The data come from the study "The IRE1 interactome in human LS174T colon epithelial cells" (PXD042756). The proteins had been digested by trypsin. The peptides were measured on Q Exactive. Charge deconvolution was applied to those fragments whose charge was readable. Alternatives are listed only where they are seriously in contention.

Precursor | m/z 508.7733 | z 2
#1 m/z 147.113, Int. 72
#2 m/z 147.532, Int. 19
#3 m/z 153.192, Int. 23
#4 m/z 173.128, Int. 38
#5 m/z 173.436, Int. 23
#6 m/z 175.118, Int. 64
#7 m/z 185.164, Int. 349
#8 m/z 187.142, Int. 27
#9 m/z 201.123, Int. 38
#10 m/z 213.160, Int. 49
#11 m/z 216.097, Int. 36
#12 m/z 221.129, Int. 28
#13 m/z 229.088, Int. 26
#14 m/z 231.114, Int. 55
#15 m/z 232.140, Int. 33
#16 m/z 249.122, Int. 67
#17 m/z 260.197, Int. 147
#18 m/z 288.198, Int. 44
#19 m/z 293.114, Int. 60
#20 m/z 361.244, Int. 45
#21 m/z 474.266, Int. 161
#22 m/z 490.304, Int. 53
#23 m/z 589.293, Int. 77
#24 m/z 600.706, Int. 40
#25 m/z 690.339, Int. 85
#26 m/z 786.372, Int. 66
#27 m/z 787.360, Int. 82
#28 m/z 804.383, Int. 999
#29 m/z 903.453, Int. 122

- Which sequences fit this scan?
  - IVNTDELGR - 0.99

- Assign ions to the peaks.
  {"175.118": "y1+", "232.140": "y2+", "474.266": "y4+", "589.293": "y5+", "690.339": "y6+", "804.383": "y7+", "903.453": "y8+", "213.160": "b2+", "786.372": "y7-H2O+", "787.360": "y7-NH3+", "185.164": "a2+", "216.097": "internal NT"}